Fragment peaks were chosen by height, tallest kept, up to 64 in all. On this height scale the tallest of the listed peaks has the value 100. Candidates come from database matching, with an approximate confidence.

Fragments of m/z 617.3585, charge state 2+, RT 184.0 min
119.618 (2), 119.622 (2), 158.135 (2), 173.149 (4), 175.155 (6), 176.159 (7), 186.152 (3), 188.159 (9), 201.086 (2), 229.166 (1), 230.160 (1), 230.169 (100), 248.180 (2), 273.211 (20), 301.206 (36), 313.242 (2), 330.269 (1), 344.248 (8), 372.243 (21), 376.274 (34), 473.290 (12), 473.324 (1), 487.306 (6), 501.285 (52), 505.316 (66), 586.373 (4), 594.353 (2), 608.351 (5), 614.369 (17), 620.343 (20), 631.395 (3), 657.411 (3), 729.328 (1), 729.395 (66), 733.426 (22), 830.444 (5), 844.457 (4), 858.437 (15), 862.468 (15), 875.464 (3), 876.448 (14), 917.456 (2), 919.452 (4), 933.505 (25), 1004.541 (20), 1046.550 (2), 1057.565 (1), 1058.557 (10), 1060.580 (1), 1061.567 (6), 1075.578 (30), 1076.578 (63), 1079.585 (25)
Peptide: [TMT6plex]-AAELDEK[TMT6plex] - moderate; else [TMT6plex]-AAEIDEK[TMT6plex] - very low
Leucine and isoleucine cannot be told apart here.
Observed mass: 1232.702 Da
Identified fragments under the best match: 230.169 [cleaved tag], 729.395 [b5], 505.316 [y2], 501.285 [b3], 301.206 [b1], 376.274 [y1], 933.505 [y6], 733.426 [y4], 372.243 [b2], 620.343 [y3], 273.211 [a1], 614.369 [b4], 862.468 [y5], 858.437 [b6], 473.290 [a3], 344.248 [a2], 487.306 [y2-H2O], 608.351 [prec-H2O²⁺], 830.444 [a6], 586.373 [a4], 844.457 [y5-H2O], 201.086 [int(AE)]

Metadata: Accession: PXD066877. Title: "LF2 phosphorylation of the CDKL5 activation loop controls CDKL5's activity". The biological source of the sample is Chlamydomonas reinhardtii. Sample conditions: method: TMT 6-plex, Q Exactive Plus. Digestion was done with trypsin. The peptide ions were fragmented by HCD.